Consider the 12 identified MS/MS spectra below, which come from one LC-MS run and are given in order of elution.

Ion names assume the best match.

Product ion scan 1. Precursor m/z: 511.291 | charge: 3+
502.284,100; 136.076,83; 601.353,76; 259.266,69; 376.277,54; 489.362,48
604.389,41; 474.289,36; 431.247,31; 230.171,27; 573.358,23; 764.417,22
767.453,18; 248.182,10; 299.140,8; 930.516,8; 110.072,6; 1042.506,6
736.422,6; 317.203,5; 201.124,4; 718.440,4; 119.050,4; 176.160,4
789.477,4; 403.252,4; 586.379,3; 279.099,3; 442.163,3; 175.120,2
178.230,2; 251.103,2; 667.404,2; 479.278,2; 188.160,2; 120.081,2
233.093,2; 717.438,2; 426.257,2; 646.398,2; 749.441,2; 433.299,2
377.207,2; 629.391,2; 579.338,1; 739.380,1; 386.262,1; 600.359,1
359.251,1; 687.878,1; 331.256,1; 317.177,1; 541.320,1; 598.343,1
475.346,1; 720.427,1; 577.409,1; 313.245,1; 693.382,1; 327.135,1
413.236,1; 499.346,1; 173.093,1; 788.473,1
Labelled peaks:
mz,ion
136.08,imm. Y
230.17,intact tag
251.10,int YD-CO
279.10,int YD
299.14,int YY-CO
317.20,b1
327.14,int YY
359.25,y1-NH3
376.28,y1
403.25,a2
413.24,b2-H2O
431.25,b2
442.16,int YYD
474.29,a3
489.36,y2
502.28,b3
573.36,a4
586.38,y3-H2O
601.35,b4
604.39,y3
736.42,a5
749.44,y4-H2O
764.42,b5
767.45,y4
930.52,y5
1042.51,b7
First choice: [TMT6plex]-SNAVYYDLK[TMT6plex] picked at isotope +1 - 0.99
Bonds covered: 8 of 8
Source protein: Riboflavin synthase (ribE, P16440)
Order taken from the database: none

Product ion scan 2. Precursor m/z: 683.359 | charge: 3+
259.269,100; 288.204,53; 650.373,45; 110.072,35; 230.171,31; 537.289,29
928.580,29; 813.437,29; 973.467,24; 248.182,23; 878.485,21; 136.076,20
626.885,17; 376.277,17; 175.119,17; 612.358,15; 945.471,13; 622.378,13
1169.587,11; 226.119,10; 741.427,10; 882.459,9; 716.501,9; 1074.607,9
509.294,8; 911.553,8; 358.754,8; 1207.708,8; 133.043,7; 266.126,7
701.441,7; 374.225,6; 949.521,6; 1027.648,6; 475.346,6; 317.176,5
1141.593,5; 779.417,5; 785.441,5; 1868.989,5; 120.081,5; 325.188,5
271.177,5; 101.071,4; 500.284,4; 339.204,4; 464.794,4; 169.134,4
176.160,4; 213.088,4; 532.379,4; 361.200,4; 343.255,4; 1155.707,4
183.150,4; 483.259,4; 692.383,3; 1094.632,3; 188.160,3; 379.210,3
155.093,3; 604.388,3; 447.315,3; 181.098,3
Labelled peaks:
mz,ion
101.07,imm. Q
110.07,imm. H
133.04,imm. C(cam)
136.08,imm. Y
175.12,y1
213.09,int PD
230.17,intact tag
266.13,int HQ
271.18,y2-NH3
288.20,y2
339.20,int QLP
374.23,b2
379.21,int HQL
483.26,y4-NH3
500.28,y4
509.29,a3
537.29,b3
622.38,a4
650.37,b4
741.43,y6
785.44,a5
813.44,b5
878.49,y7
945.47,a6
973.47,b6
1074.61,y9
1141.59,a8
1169.59,b8
First choice: [TMT6plex]-GSYIYC[Carbamidomethyl]PVHQLPDIR picked at isotope +1 - 0.99
Bonds covered: 10 of 14
Source protein: DNA topoisomerase 4 subunit A (parC, Q45066)
Order taken from the database: G1-S2, P7-V8, Q10-L11, P12-D13

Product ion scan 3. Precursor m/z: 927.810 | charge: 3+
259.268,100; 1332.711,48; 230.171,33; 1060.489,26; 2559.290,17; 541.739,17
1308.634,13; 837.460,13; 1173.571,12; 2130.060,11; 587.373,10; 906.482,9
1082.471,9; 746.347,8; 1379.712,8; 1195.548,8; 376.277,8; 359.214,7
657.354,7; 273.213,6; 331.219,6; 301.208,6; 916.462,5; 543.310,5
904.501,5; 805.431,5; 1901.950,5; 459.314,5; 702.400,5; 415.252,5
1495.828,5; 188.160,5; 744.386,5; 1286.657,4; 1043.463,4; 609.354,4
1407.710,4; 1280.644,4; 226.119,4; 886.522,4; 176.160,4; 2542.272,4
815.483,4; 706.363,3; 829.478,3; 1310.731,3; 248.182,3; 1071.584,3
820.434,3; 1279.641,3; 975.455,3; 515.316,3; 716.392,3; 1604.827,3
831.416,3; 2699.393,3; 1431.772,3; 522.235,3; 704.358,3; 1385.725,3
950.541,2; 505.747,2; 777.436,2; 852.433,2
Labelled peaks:
mz,ion
230.17,intact tag
273.21,a1
301.21,b1
376.28,y1
415.25,b2
459.31,y2-CH4SO
515.32,a3
543.31,b3
587.37,y3-CH4SO
657.35,b4
702.40,y4-CH4SO
716.39,a5
744.39,b5
815.48,y5-CH4SO
831.42,b6
886.52,y6-CH4SO
906.48,parent-CH4SO 3+
1082.47,b8
1195.55,b9
1280.64,a10
1308.63,b10
1310.73,y11-CH4SO
1379.71,a11
1407.71,b11
First choice: [TMT6plex]-ANQNSSNDLLVPGAAQAIDQM[Oxidation]K[TMT6plex] with a sodium ion in place of a proton (+21.982 Da) (unlocalised) - 0.90
Source protein: Small, acid-soluble spore protein B (sspB, P04832)

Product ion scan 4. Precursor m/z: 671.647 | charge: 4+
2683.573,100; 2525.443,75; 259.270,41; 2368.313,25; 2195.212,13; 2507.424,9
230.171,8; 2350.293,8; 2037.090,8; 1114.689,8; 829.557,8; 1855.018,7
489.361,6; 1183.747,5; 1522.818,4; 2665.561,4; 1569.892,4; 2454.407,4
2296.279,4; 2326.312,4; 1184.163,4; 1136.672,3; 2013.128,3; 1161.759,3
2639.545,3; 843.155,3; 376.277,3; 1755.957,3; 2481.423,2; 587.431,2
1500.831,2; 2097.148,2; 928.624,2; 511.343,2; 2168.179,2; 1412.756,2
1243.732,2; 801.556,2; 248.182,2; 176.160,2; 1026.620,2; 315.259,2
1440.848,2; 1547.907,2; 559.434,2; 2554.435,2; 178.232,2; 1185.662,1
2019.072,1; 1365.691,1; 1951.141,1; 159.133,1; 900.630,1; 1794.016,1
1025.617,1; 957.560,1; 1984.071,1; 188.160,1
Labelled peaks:
mz,ion
230.17,intact tag
376.28,y1
489.36,y2
559.43,a1
587.43,b1
801.56,a3
829.56,b3
900.63,a4
928.62,b4
1114.69,b6
1161.76,y6
1243.73,b7
1440.85,y9
1522.82,b10
1569.89,y10
1755.96,y12
1855.02,y13
1984.07,y14
2097.15,y15
2195.21,b14
2683.57,parent
First choice: [TMT6plex]-K[TMT6plex]LEVADEAADK[TMT6plex]VTDLK[TMT6plex] and a sodium ion in place of a proton (+21.982 Da), position not fixed by the fragments - 0.90
Source protein: Probable spore germination lipoprotein YhcN (yhcN, P54598)

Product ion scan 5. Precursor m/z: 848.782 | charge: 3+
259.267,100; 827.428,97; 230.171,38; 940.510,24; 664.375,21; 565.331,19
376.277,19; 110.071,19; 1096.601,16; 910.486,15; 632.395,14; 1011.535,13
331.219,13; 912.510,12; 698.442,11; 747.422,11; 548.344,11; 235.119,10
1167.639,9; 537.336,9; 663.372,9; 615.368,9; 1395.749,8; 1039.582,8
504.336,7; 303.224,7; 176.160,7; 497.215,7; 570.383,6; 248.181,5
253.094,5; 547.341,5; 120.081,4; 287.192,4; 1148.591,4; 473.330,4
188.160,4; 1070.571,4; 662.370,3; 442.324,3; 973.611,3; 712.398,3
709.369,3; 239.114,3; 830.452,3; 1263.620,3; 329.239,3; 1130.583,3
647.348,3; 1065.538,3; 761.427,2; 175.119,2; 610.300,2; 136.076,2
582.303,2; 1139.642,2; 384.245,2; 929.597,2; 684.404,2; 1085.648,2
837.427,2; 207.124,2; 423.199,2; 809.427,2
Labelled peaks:
mz,ion
110.07,imm. H
120.08,imm. F
136.08,imm. Y
207.12,int PH-CO
230.17,intact tag
235.12,int PH
239.11,int HT
253.09,int DH
303.22,a1
331.22,b1
376.28,y1
497.22,int PHFD
504.34,y2
537.34,a3
565.33,b3
610.30,int PHFDL
615.37,y3-NH3
632.40,y3
684.40,a4
709.37,int PHFDLV
712.40,b4
747.42,y4
827.43,b5
910.49,y5
940.51,b6
1011.54,y6
1039.58,b7
1096.60,b8
1130.58,y7-H2O
1139.64,a9
1148.59,y7
1167.64,b9
1263.62,y8
1395.75,b11
First choice: [TMT6plex]-TPHFDLVGAIDHTYDQQK[TMT6plex] picked at isotope +1 - 0.99
Bonds covered: 16 of 17
Source protein: 4-hydroxy-tetrahydrodipicolinate reductase (dapB, P42976)
Order taken from the database: P2-H3

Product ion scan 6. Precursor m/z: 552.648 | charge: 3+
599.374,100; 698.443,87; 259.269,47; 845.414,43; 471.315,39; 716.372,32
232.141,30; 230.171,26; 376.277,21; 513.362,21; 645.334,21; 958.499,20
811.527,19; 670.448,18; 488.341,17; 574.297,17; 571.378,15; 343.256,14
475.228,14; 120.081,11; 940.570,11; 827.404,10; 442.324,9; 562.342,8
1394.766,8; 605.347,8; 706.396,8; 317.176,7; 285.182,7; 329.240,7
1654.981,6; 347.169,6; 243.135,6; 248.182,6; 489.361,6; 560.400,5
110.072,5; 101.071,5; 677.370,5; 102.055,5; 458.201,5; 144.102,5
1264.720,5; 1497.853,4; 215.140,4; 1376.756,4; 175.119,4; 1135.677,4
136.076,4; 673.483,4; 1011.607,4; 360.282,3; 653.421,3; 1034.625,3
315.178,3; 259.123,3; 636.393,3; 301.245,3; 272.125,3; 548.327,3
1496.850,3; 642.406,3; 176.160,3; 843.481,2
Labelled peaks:
mz,ion
101.07,imm. Q
102.06,imm. E
175.12,y1
215.14,int IE-CO
230.17,intact tag
232.14,y2
243.14,int IE
272.13,int EAA
343.26,b1
347.17,y3
458.20,y4-NH3
471.32,b2
475.23,y4
571.38,a3
574.30,y5
599.37,b3
645.33,y6
670.45,a4
698.44,b4
716.37,y7
811.53,b5
827.40,y8-H2O
845.41,y8
940.57,b6
958.50,y9
1011.61,b7
First choice: [TMT6plex]-LQQVIEAAVQN[Deamidated]GR - 0.99
Bonds covered: 12 of 12
Source protein: Ribonuclease J1 (rnjA, Q45493)
Order taken from the database: none

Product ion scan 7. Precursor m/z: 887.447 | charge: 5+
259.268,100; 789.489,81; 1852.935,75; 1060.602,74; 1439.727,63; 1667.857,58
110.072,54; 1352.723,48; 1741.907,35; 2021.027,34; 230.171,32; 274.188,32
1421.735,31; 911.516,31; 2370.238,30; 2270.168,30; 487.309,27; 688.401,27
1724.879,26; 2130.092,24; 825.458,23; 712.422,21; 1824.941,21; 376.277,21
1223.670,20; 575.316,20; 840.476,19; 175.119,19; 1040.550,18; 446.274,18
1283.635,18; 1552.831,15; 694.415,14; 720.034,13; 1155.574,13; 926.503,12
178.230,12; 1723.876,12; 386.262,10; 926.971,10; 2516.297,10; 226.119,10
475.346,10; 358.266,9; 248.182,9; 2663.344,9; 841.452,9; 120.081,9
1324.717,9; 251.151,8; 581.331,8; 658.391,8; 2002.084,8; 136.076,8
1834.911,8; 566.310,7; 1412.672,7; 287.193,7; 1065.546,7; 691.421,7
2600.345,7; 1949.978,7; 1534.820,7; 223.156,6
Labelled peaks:
mz,ion
110.07,imm. H
120.08,imm. F
136.08,imm. Y
175.12,y1
223.16,int HL-CO
226.12,int QP
230.17,intact tag
251.15,int HL
446.27,y4
575.32,y5
688.40,y6
720.03,b16 3+
789.49,b3
825.46,y7
926.50,y8
926.97,b13 2+
1040.55,y9
1060.60,b6
1155.57,y10
1223.67,b7
1283.64,y12
1324.72,a8
1352.72,b8
1412.67,y13
1421.74,b9-H2O
1534.82,b10-H2O
1552.83,b10
1667.86,b11
1724.88,b12
1824.94,a13
1834.91,b13-H2O
1852.94,b13
1949.98,b14
2021.03,b15
2370.24,b18
2516.30,y24-CH4SO
2600.35,b20-CH4SO
First choice: [TMT6plex]-SK[TMT6plex]DGVDYESLDGQPAHLVFM[Oxidation]IAATEGAN[Deamidated]NTHLEALSR picked at isotope +1 - 0.85
Bonds covered: 22 of 36
Source protein: PTS system fructose-specific EIIABC component (fruA, P71012)
Order taken from the database: S1-D3, G4-D6, S9-L10, L17-V18, F19-T24, G26-A27, A34-S36

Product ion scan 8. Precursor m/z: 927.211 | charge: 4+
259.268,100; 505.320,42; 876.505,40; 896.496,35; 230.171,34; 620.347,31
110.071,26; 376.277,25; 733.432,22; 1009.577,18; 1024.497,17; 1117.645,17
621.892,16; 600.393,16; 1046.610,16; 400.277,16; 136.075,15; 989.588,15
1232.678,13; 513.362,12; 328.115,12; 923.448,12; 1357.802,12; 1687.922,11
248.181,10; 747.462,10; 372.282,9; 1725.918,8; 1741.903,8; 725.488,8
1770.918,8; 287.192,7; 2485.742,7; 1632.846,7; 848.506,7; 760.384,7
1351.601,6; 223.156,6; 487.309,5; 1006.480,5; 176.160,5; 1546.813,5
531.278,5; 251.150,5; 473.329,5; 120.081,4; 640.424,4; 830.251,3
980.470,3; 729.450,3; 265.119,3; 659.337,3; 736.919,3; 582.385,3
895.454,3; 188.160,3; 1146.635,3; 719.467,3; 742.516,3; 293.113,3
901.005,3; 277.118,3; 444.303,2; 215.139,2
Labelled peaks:
mz,ion
136.08,imm. Y
230.17,intact tag
376.28,y1
531.28,b2
621.89,y9 2+
659.34,b3
725.49,y4-NH3
736.92,y11 2+
742.52,y4
760.38,b4
895.45,a5
901.01,y14 2+
923.45,b5
1006.48,b6-H2O
1024.50,b6
1351.60,b9
1357.80,y10
1687.92,y13
First choice: [TMT6plex]-WN[Deamidated]QTYTPDDYVYEISQDN[Deamidated]SLSNVPLRK[TMT6plex] - 0.95
Bonds covered: 13 of 26
Source protein: serine-type D-Ala-D-Ala carboxypeptidase (SC09_Contig28orf00346, A0A0D1JCS4)
Order taken from the database: W1-N2, P7-D9, Y10-E13, S15-Q16, S19-V23, P24-R26

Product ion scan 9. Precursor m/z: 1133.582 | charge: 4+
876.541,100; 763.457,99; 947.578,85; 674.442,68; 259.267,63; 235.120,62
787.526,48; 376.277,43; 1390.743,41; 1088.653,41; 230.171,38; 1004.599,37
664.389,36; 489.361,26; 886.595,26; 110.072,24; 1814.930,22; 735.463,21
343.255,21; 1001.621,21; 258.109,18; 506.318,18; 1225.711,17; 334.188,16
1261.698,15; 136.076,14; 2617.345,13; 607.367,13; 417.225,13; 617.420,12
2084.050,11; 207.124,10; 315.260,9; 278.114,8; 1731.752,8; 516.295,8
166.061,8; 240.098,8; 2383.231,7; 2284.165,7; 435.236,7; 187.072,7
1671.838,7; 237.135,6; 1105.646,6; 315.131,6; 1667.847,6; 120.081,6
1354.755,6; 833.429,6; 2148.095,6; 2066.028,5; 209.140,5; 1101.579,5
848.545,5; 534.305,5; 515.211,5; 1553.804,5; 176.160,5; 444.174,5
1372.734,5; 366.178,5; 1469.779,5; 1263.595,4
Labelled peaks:
mz,ion
110.07,imm. H
120.08,imm. F
136.08,imm. Y
187.07,int GE
207.12,int PH-CO
209.14,int HV-CO
230.17,intact tag
235.12,int PH
237.14,int HV
240.10,int EQ-H2O
258.11,int EQ
278.11,int YN
315.13,int GEQ
315.26,a1
334.19,int VPH
343.26,b1
376.28,y1
435.24,int PHVT
444.17,int GEQE
489.36,y2
506.32,b2
534.31,int PHVTV
607.37,b3
617.42,y3
664.39,b4
674.44,y4
735.46,a5
763.46,b5
787.53,y5
848.55,a6
876.54,b6
886.60,y6
947.58,b7
1001.62,y7
1004.60,b8
1088.65,y8
1225.71,y9
1261.70,b10
1354.76,y10
1372.73,b11-H2O
1390.74,b11
1469.78,y11
1553.80,b12
1667.85,b13
1671.84,y13
1814.93,b14
2066.03,y17-H2O
2084.05,y17
2148.10,b17
2284.17,y19
2383.23,y20
2617.35,y22
First choice: [TMT6plex]-LYTGVLAGEQEYNFVPHVTVGQNLSDDEHSDVLGQLK[TMT6plex] picked at isotope +1 - 0.95
Bonds covered: 29 of 36
Source protein: Putative phosphoesterase YjcG (yjcG, O31629)
Order taken from the database: E9-Q10, P16-H17, T19-V20, G21-L24, S25-D26

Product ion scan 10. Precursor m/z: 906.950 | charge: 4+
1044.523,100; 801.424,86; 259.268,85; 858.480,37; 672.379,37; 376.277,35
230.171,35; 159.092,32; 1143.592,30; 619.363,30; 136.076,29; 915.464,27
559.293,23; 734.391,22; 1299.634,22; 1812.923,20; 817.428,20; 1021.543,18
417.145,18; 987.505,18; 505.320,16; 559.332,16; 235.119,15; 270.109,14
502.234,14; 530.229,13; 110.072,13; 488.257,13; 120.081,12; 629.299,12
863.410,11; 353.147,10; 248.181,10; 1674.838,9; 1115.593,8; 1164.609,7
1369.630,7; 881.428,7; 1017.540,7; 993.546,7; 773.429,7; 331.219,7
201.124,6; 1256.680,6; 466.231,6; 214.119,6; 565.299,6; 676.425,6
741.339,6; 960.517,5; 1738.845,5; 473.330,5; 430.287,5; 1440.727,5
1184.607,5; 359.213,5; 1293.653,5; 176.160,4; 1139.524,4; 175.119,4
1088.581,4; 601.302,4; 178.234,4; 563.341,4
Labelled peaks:
mz,ion
110.07,imm. H
120.08,imm. F
159.09,imm. W
201.12,int TV
230.17,intact tag
235.12,int PH
270.11,int PGD
331.22,a1
359.21,b1
376.28,y1
488.26,b2
505.32,y2
559.29,b3
619.36,y3
672.38,b4
734.39,y4
773.43,a5
801.42,b5
987.51,b6
1044.52,b7
1115.59,a8
1143.59,b8
First choice: [TMT6plex]-EEALEWGVFPGDMIVPHFEFTVMN[Deamidated]NEK[TMT6plex] - 0.85
Bonds covered: 12 of 26
Source protein: M42 family metallopeptidase (J5227_03090, A0A8I2B832)
Order taken from the database: F9-M23

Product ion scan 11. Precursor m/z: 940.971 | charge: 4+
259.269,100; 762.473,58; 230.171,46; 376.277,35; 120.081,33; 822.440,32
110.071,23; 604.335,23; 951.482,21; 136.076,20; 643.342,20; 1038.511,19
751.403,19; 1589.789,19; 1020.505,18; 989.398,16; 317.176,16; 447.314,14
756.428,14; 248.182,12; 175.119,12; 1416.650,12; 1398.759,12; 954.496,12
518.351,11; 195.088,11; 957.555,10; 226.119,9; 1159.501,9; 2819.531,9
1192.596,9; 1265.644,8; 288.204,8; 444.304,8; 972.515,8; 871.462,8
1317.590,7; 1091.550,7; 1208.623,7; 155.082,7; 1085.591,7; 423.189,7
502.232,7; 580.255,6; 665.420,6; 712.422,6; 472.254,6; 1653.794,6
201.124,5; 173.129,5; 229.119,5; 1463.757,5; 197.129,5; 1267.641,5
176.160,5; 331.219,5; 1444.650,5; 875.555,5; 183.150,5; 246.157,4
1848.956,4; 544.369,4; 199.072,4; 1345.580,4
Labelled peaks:
mz,ion
110.07,imm. H
120.08,imm. F
136.08,imm. Y
175.12,y1
230.17,intact tag
288.20,y2
331.22,b1
444.30,b2
604.34,b3
643.34,y5
751.40,b4
756.43,y6
822.44,b5
871.46,y7
951.48,b6
954.50,y8-CH4SO
1020.51,b7-H2O
1038.51,b7
1091.55,y9-CH4SO
1192.60,y10-CH4SO
1208.62,b9
1265.64,b10
1589.79,y14-CH4SO
1653.79,y14
First choice: [TMT6plex]-TIC[Carbamidomethyl]FAESLGGVESFITYPATQTHM[Oxidation]DIPEEIR picked at isotope +3 - 0.98
Bonds covered: 15 of 30
Source protein: Cystathionine gamma-synthase/O-acetylhomoserine (thiol)-lyase (metI, O31631)
Order taken from the database: L8-G9, V11-Y17, P18-M24, P27-E29

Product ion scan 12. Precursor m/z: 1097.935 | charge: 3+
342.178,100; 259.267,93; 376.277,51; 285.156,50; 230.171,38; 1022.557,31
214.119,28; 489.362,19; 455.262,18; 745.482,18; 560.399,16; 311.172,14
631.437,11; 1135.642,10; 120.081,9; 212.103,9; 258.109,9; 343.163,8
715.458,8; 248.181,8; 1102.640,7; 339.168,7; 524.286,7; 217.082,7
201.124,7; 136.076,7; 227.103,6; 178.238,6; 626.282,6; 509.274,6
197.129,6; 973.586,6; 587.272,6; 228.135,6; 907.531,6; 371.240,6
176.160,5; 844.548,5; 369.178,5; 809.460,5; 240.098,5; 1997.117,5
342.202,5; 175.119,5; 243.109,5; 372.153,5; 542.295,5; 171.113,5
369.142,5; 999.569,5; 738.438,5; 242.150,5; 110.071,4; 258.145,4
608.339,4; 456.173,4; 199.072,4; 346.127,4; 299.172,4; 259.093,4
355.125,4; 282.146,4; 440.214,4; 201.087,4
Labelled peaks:
mz,ion
197.13,b2
230.17,intact tag
285.16,int VNA
311.17,int PNV
343.16,int EVN
372.15,int NQE
376.28,y1
489.36,y2
509.27,b5
560.40,y3
608.34,b6
631.44,y4
745.48,y5
844.55,y6
907.53,b9
973.59,y7
1022.56,b10
1102.64,y8
1135.64,b11
First choice: VPTPNVSLVDLVAELNQEVTAEEVNAALK[TMT6plex] - 0.99
Bonds covered: 14 of 28
Source protein: Glyceraldehyde-3-phosphate dehydrogenase 1 (gapA, P09124)
Order taken from the database: V1-P2, T3-N5, S7-V9, V12-A21

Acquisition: Sample species: Bacillus subtilis PY79. Experimental condition: strain: PY79; material: mature spores; extract: high pH reversed-phase peptide fraction; fraction: 4. Proteins were proteolysed with trypsin. Run on Orbitrap Fusion.